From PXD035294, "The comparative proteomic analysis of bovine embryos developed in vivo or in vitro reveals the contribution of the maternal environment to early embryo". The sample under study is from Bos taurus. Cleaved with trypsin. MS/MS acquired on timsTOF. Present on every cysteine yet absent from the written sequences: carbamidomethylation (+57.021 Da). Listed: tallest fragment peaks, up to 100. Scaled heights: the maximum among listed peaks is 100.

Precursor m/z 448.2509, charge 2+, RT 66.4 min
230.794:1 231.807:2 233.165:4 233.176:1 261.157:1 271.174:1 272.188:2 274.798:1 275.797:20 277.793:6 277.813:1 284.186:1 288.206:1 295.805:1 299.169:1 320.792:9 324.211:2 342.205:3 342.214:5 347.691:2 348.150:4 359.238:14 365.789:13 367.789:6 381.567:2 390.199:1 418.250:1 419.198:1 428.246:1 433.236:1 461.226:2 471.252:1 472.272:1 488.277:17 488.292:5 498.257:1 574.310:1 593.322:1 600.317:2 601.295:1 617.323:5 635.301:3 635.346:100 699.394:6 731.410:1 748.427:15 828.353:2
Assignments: y5 at 635.346 | y4 at 488.277 | y6 at 748.427 | y3 at 359.238 | y3-NH3 at 342.214 | a2 at 233.165 | internal FEA at 348.150 | y6-NH3 at 731.410 | y2-NH3 at 271.174 | b2 at 261.157 | y4-NH3 at 471.252 | internal LFE at 390.199
Ranked matches:
1) FLFEALR, probability 99%
Modified residues: none | Matched intensity: 60% | Protein: NLR family pyrin domain containing 14 (NLRP14, A0A3Q1LRH3) | Protein's organism: Bos taurus | Order not fixed by the main ion series: A5-R7